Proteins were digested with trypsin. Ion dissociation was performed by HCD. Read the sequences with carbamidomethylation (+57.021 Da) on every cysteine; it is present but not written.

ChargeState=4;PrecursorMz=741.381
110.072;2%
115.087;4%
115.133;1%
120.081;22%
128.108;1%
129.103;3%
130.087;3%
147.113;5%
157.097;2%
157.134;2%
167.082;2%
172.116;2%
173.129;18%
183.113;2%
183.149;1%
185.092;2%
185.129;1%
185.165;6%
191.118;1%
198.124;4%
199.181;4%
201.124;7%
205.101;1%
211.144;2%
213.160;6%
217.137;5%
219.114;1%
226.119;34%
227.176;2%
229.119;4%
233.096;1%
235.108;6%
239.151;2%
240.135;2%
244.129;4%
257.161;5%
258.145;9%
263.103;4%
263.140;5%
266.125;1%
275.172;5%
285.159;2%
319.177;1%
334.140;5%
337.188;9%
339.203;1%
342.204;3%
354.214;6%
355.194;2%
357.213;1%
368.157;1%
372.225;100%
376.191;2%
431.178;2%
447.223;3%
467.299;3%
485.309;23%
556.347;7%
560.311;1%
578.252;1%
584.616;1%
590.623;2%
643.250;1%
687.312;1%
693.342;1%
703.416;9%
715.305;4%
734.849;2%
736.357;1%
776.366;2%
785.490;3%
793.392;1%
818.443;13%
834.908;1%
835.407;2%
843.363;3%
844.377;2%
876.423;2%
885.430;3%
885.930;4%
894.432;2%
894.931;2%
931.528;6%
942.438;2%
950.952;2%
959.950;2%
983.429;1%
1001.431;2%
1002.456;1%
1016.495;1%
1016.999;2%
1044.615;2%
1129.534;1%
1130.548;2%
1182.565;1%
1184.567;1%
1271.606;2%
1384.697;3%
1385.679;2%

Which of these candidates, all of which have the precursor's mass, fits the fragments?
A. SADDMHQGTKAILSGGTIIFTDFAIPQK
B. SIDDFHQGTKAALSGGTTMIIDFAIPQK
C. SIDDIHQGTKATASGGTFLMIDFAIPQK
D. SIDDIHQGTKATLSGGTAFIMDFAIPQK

Option B. The matched b and y ions number 8 for A, 24 for B, 13 for C and 10 for D.

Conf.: secure, 99%
Assignments: 372.225 [y(3)+], 226.119 [int PQ], 485.309 [y(4)+], 120.081 [immonium F], 173.129 [a(2)+], 818.443 [y(7)+], 703.416 [y(6)+], 258.145 [y(2)-NH3+], 201.124 [b(2)+], 556.347 [y(5)+], 931.528 [y(8)+], 235.108 [int DF-CO], 354.214 [y(3)-H2O+], 275.172 [y(2)+], 147.113 [y(1)+], 334.140 [int DFA], 257.161 [y(2)-H2O+], 229.119 [int ID], 199.181 [int II-CO], 885.930 [b(18)-NH3++], 715.305 [b(6)+], 198.124 [int PQ-CO], 263.103 [int DF], 129.103 [y(1)-H2O+], 843.363 [b(7)+], 342.204 [int IID], 447.223 [int IDFA], 885.430 [b(18)-H2O++], 130.087 [y(1)-NH3+], 467.299 [y(4)-H2O+], 1384.697 [b(13)+], 894.931 [b(18)++ iso1], 950.952 [b(19)-H2O++], 835.407 [b(17)-H2O++ iso1], 355.194 [y(3)-NH3+], 1130.548 [b(22)++], 1001.431 [b(9)+], 110.072 [immonium H], 1016.999 [b(20)++ iso1], 1271.606 [b(12)+], 1044.615 [y(9)+], 959.950 [b(19)++], 157.134 [int AL-CO], 227.176 [int II], 183.113 [b(2)-H2O+], 894.432 [b(18)++], 431.178 [b(4)+], 211.144 [int IP], 183.149 [int IP-CO], 793.392 [b(16)++], 233.096 [int TM], 834.908 [b(17)-H2O++], 219.114 [int FA], 687.312 [a(6)+], 983.429 [b(9)-H2O+], 1016.495 [b(20)++], 736.357 [b(14)++], 339.203 [int IPQ], 205.101 [int TM-CO], 185.129 [int AL], 1129.534 [b(10)+], 191.118 [int FA-CO], 266.125 [int HQ], 578.252 [b(5)+], 1182.565 [b(11)-H2O+]